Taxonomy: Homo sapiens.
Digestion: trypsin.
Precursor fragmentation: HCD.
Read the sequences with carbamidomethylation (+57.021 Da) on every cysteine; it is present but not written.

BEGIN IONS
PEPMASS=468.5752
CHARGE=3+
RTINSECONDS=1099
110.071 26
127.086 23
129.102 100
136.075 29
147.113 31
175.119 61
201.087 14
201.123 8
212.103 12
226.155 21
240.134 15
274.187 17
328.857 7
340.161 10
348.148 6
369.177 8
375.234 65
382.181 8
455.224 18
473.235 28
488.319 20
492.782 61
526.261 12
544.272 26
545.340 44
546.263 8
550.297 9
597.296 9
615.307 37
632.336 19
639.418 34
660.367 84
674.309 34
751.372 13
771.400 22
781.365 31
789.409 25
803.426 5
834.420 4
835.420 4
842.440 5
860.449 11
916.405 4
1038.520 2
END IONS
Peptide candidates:
1. KENTAAEN(deam)GLTVR [0.99]
Molecular formula: C57H98N18O23
Theoretical neutral mass: 1402.7052 Da
Cleavages seen: 9 of 12
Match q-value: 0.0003
Order taken from the database: K1-T4
Fragment matches: {"y6": 660.367, "y3": 375.234, "y1": 175.119, "y5": 545.340, "b6": 615.307, "b4": 473.235, "b5": 544.272, "y7": 789.409, "y7-H2O": 771.400, "y4": 488.319, "b4-H2O": 455.224, "y2": 274.187, "b2-H2O": 240.134, "AE internal": 201.087, "b5-H2O": 526.261, "y8": 860.449, "b6-H2O": 597.296, "TV internal": 201.123, "y8-H2O": 842.440, "b9": 916.405}